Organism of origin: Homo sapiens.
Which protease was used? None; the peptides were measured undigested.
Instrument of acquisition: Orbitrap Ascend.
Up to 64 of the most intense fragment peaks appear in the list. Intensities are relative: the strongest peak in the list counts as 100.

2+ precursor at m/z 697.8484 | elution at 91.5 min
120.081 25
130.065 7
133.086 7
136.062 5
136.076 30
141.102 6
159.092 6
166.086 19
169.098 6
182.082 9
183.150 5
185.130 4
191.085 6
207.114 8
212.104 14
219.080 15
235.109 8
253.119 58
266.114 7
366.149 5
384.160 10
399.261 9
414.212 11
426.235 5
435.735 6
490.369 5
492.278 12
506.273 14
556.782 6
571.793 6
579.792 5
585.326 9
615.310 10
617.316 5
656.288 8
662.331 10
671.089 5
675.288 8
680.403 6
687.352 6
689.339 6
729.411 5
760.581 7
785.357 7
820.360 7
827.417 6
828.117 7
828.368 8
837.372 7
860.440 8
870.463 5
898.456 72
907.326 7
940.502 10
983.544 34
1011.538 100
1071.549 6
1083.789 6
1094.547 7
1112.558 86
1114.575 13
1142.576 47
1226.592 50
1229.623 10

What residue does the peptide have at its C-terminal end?
F (phenylalanine).

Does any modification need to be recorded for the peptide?
The answer is no.

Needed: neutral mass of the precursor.
By the relation M = (m/z − 1.00728) × 2, M is 1393.682 Da.

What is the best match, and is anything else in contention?
1. APNPYRQAIMSF: 99%

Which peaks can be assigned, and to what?
ion	m/z
immonium F	120.08
immonium Y	136.08
a2	141.10
y1	166.09
b2	169.10
int(AI)	185.13
int(MS-CO)	191.09
int(PN)	212.10
int(MS)	219.08
y2-H2O	235.11
y2	253.12
b3-NH3	266.11
y3-H2O	366.15
y3	384.16
b7++	414.21
b9++	506.27
y9++	556.78
b10++	571.79
b11++	615.31
y11++	662.33
parent-NH3++	689.34
b7	827.42
a8	870.46
b8	898.46
a9	983.54
b9	1011.54
y9-H2O	1094.55
y9	1112.56
b10	1142.58
y10	1226.59

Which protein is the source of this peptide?
Dymeclin (DYM, Q7RTS9), residues 300 to 311.

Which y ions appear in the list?
y1, y2, y3, y9, y10 and y11.